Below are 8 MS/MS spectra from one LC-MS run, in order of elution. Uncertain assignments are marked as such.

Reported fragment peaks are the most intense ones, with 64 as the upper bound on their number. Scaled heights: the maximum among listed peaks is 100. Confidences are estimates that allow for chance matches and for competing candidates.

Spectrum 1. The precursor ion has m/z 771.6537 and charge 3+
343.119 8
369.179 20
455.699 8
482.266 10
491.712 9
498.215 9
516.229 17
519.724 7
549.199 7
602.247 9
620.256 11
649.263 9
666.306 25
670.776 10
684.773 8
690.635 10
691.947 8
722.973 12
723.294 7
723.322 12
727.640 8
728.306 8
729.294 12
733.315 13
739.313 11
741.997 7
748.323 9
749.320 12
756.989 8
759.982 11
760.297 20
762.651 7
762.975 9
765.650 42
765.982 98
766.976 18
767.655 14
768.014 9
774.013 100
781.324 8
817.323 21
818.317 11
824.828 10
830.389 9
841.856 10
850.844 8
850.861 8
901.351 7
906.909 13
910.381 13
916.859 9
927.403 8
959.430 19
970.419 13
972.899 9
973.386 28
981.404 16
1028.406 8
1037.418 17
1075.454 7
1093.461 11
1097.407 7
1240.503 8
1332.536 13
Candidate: no confident match

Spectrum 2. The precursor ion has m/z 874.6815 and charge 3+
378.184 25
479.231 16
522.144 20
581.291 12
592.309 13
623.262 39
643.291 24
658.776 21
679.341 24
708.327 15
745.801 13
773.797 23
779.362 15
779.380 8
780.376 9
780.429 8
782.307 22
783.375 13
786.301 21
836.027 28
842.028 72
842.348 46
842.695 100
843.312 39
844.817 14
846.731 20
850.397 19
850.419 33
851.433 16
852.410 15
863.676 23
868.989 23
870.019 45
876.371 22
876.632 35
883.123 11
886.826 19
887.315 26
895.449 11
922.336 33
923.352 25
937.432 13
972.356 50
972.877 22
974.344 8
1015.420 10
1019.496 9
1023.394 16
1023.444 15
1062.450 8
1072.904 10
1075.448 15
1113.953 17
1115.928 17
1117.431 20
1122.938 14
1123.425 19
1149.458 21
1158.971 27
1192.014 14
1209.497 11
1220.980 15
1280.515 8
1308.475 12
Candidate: no confident match

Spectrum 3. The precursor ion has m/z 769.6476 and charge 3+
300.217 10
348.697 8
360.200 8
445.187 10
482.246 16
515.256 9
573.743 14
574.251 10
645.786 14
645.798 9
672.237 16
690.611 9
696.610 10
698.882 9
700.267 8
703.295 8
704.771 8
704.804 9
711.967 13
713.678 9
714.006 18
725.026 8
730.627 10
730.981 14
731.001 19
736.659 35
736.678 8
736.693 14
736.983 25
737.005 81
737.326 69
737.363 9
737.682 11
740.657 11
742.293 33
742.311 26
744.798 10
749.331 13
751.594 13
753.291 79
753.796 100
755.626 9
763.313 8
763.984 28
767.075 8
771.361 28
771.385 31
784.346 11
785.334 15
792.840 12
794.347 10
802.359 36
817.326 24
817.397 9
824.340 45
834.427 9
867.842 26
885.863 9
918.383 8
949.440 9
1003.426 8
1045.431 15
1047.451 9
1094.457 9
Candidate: unidentified

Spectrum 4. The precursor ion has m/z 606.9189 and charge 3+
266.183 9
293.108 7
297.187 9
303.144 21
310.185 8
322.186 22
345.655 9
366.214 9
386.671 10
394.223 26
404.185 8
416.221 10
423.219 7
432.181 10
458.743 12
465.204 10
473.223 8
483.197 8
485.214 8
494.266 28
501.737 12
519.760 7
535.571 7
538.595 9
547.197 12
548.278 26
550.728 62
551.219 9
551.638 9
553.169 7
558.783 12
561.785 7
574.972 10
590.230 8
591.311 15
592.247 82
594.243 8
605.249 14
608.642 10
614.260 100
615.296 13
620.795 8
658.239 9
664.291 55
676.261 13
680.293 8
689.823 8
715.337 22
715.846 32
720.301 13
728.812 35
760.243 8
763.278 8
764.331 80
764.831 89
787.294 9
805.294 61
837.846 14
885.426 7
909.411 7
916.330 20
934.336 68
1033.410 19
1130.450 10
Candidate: none found

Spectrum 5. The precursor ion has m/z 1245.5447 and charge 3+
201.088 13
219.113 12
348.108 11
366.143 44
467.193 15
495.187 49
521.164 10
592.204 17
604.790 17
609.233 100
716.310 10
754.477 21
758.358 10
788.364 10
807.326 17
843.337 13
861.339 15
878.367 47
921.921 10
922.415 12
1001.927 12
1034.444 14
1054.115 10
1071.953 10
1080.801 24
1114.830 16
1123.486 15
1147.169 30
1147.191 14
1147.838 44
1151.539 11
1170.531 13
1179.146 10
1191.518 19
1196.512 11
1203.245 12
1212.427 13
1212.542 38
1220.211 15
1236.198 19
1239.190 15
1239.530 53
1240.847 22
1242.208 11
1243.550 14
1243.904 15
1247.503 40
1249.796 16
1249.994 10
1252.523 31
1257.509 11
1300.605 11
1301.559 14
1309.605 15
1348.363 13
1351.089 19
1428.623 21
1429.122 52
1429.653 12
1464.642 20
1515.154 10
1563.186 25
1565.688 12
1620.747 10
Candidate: unassigned

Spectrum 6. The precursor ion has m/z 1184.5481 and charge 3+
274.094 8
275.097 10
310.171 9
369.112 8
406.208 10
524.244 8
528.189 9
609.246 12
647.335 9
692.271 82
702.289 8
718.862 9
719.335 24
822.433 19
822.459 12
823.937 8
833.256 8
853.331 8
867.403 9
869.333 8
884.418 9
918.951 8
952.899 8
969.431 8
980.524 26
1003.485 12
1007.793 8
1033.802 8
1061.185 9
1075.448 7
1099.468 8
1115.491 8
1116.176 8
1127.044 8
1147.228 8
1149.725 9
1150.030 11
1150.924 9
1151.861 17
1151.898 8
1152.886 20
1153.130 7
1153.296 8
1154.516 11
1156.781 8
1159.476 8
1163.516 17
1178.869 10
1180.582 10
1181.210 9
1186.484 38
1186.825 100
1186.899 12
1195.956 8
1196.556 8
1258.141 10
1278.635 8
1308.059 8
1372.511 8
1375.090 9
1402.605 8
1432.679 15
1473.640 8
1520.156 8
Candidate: unidentified

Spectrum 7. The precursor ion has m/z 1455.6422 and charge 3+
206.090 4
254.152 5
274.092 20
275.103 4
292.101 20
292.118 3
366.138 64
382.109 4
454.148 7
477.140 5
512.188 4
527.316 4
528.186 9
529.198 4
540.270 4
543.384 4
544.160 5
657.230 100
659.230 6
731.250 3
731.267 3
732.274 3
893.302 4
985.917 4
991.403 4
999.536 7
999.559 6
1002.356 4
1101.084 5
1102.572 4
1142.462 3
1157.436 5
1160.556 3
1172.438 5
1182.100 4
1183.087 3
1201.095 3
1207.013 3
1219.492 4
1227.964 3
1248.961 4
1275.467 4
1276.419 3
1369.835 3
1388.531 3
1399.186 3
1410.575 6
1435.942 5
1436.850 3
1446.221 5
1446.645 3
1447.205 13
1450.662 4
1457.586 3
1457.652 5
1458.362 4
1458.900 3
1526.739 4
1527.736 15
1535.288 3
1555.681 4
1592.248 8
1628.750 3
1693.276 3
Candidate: unassigned

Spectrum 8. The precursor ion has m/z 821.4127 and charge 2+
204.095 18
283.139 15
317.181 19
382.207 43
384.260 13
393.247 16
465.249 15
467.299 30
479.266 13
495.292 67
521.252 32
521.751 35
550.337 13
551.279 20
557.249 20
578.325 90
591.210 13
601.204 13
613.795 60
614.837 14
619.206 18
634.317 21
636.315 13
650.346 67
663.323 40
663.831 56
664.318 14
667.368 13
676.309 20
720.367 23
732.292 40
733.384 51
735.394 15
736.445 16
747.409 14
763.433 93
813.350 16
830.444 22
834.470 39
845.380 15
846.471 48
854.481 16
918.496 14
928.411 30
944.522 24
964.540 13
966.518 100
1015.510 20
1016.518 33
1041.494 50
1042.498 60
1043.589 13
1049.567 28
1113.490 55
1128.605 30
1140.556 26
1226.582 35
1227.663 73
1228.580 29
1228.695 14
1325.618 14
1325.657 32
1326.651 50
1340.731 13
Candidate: no confident match

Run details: Sampled organism(s): Homo sapiens. Cleaved with trypsin. The mass spectrometer was autoflex.